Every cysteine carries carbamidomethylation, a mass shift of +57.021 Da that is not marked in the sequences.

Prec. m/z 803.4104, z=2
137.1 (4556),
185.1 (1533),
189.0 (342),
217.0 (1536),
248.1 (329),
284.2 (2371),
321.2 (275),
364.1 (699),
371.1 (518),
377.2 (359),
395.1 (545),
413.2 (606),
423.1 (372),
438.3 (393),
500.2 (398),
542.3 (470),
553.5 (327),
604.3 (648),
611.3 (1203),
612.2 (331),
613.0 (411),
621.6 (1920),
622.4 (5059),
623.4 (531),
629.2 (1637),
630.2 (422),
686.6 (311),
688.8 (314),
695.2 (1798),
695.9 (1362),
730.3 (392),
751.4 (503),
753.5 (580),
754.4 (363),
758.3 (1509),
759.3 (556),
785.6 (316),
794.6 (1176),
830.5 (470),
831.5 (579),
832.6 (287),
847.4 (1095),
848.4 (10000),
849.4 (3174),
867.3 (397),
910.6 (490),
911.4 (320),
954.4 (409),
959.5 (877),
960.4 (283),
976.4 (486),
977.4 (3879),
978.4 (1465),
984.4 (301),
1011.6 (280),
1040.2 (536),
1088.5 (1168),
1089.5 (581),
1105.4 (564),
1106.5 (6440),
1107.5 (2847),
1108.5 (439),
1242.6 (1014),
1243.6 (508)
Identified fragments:
y1+ +R[Label:13C(6)15N(4)]: 185.1
y2+ +K[Label:13C(6)15N(2)]: 321.2
y5+ +PGF: 622.4
y6+ +E: 751.4
y7+ +P: 848.4
y8+ +E: 977.4
y9+ +E: 1106.5
y10+ +K[Label:13C(6)15N(2)]: 1242.6
y11++ +F: 695.2
b2+ +TD: 217.0
b3+ +F: 364.1
b4+ +K[Label:13C(6)15N(2)]: 500.2
b5+ +E: 629.2
b6+ +E: 758.3
b8+ +PE: 984.4
y5-H2O+: 604.3
y7-H2O+: 830.5
y8-H2O+: 959.5
y9-H2O+: 1088.5
b5-H2O+: 611.3
a2+: 189.0
a6+: 730.3
precursor-H2O++: 794.6
y5+ isotope: 623.4
b5+ isotope: 630.2
b6+ isotope: 759.3
y7+ isotope: 849.4
y8+ isotope: 978.4
y9+ isotope: 1107.5
y10+ isotope: 1243.6
Proposed peptide: TDFK[Label:13C(6)15N(2)]EEPEPGFK[Label:13C(6)15N(2)]R[Label:13C(6)15N(4)] [near certain, 99%]
Modified residues: a heavy SILAC label on K4, a heavy SILAC label on K12 and a heavy SILAC label on R13 | Calculated mass: 1604.8045 Da | Precursor mass error: +1.1 ppm | Share of listed intensity explained: 69% | Cleavages seen: 9 of 12 | Organism: Homo sapiens | Residues the ladder does not order: T1-D2, P9-F11

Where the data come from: Sample origin: Homo sapiens. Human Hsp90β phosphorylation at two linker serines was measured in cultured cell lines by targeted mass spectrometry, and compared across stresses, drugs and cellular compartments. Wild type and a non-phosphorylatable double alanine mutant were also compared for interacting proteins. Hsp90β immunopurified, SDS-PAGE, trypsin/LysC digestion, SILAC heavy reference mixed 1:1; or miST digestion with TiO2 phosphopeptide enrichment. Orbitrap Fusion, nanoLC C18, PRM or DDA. What were the spectra measured on? Orbitrap Fusion. Fragments were measured at unit resolution, so match them within 0.5 m/z.